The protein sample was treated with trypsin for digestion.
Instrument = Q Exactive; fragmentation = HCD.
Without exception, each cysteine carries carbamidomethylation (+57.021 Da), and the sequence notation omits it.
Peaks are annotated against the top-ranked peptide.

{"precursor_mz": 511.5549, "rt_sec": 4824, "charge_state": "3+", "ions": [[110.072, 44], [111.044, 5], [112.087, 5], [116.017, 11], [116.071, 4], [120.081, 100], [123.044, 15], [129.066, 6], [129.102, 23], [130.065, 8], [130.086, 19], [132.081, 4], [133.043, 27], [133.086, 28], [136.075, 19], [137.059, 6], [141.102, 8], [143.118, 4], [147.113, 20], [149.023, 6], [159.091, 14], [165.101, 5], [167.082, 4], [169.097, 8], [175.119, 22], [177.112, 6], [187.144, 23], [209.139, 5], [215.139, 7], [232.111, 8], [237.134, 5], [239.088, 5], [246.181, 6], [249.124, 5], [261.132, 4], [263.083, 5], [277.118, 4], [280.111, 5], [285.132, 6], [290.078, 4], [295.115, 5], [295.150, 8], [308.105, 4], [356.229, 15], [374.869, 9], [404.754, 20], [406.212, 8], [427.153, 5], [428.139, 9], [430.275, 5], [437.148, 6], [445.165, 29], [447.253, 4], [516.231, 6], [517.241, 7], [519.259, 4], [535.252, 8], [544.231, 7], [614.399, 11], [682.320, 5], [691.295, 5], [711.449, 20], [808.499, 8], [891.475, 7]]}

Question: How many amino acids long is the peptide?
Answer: It contains 11 residues.

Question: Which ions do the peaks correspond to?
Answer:
  120.081 imm. F
  110.072 imm. H
  445.165 b3
  133.043 a1
  129.102 y1-H2O
  147.113 y1
  130.086 y1-NH3
  535.252 y4
  406.212 y3
  517.241 y4-H2O
  544.231 b4
  246.181 y2
  437.148 internal CFE
  285.132 internal FH
  427.153 b3-H2O
  237.134 internal HV
  280.111 a2
  249.124 internal FE-CO
  682.320 y5
  209.139 internal HV-CO
  691.295 b5
  277.118 internal FE
  290.078 internal EC
  308.105 b2

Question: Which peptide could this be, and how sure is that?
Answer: CFHVFCFECVK (0.99)

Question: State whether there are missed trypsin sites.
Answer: The peptide contains none.